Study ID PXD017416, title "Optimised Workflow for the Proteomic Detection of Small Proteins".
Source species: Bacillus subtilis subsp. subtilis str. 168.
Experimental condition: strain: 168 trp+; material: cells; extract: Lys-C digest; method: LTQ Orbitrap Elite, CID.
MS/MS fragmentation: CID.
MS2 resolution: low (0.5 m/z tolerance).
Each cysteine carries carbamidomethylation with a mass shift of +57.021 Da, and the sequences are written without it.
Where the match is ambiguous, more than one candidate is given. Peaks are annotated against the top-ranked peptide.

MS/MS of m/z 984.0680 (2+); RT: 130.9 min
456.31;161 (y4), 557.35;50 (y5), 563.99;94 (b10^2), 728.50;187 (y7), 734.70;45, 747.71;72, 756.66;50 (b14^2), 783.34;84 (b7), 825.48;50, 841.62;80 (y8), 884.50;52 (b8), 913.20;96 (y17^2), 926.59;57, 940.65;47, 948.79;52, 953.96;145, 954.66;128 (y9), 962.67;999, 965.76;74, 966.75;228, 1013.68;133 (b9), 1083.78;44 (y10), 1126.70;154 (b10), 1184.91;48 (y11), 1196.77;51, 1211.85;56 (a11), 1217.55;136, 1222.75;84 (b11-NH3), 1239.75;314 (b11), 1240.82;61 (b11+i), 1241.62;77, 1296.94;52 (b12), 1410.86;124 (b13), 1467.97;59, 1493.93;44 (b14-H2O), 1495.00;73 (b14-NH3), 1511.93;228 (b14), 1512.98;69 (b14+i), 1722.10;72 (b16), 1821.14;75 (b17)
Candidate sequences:
1) [Carbamyl]-VRVANSITELIGNTPIVK	0.70
2) another sequence or form	0.30
Measured neutral mass: 1966.121 Da